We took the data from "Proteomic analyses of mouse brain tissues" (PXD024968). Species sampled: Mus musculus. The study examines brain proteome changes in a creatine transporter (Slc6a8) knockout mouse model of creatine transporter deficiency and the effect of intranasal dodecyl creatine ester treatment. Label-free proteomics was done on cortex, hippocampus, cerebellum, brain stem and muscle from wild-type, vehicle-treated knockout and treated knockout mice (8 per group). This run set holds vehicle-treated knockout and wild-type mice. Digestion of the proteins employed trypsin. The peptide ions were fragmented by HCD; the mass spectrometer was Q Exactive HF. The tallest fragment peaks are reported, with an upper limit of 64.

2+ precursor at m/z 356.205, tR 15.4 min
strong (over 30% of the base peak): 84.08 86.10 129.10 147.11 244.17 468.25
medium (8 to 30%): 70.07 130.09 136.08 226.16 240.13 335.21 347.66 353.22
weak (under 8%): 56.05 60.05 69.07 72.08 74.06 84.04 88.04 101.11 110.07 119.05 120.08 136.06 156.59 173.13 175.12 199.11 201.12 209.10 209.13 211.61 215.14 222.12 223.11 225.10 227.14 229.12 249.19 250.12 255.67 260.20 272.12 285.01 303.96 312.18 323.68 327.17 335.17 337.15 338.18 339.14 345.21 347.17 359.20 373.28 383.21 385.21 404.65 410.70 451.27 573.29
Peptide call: SSPVPPK
Probability correct: 65%
Also possible: other 35%
Precursor neutral mass: 710.395 Da
Peak assignments: 244.17 y2 | 129.10 y1-H2O | 84.08 immonium K-NH3 | 468.25 b5 | 147.11 y1 | 226.16 y2-H2O | 70.07 immonium P | 130.09 y1-NH3 | 101.11 immonium K | 72.08 immonium V | 272.12 b3 | 60.05 a1 | 227.14 y2-NH3